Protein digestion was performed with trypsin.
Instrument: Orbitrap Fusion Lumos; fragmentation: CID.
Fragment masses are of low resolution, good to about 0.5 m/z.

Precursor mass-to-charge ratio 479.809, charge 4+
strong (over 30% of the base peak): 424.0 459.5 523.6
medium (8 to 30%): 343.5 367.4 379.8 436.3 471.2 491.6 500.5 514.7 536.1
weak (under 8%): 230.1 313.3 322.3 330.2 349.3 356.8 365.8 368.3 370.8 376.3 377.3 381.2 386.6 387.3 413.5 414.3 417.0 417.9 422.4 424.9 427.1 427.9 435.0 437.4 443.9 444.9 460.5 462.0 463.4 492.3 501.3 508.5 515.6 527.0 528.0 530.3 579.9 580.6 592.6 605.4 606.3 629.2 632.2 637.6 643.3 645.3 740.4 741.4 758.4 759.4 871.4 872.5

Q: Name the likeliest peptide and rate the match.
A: LK[TMT6plex]GDDLQAIK[TMT6plex]K[TMT6plex] - 0.99

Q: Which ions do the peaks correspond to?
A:
m/z 367.4: y2++
m/z 376.3: y1
m/z 377.3: y1 iso1
m/z 379.8: b5++
m/z 424.0: y3++
m/z 436.3: b6++
m/z 459.5: y4++
m/z 471.2: b2
m/z 491.6: b7-H2O++
m/z 500.5: b7++ or a3
m/z 523.6: y5++
m/z 536.1: b8++
m/z 643.3: b4
m/z 758.4: b5
m/z 759.4: b5 iso1
m/z 871.4: b6

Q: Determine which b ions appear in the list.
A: b2, b4, b5, b6 and b8.

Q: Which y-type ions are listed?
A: y1, y2, y3, y4 and y5.

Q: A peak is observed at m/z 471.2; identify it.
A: The peak at m/z 471.2 comes from b2, that is, the first 2 residues (LK), charge 1+.